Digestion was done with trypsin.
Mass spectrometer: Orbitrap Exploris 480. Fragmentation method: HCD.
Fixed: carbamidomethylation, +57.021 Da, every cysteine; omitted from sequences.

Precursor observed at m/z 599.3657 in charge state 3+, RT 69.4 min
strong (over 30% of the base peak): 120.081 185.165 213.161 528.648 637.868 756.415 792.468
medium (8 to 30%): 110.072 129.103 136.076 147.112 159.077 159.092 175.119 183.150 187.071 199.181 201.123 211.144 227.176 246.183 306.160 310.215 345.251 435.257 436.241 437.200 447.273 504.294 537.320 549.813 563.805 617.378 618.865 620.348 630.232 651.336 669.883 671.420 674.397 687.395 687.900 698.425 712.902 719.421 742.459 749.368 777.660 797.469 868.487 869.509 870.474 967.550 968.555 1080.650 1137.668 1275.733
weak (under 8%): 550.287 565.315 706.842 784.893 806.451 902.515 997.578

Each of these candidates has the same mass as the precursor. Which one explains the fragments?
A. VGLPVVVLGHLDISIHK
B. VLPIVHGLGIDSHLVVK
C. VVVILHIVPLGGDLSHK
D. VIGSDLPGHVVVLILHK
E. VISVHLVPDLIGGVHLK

VLPIVHGLGIDSHLVVK, labeled B. How many b and y ions does each candidate match? 1 for A, 11 for B, 1 for C, 3 for D and 4 for E.

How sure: confident
Labelled peaks:
| m/z | ion |
|---|---|
| 147.112 | y1+ +K |
| 246.183 | y2+ +V |
| 345.251 | y3+ +V |
| 1080.650 | y10+ |
| 1137.668 | y11+ +G |
| 637.868 | y12++ +H |
| 687.395 | y13++ +V |
| 792.468 | y15++ +PI |
| 528.648 | y15+++ |
| 213.161 | b2+ +VL |
| 310.215 | b3+ +P |
| 669.883 | b13++ |
| 129.103 | y1-H2O+ |
| 185.165 | a2+ |
| 447.273 | internal PIVH |
| 504.294 | internal PIVHG |
| 617.378 | internal PIVHGL |
| 110.072 | imm. H |
| 687.900 | y13++ 13C |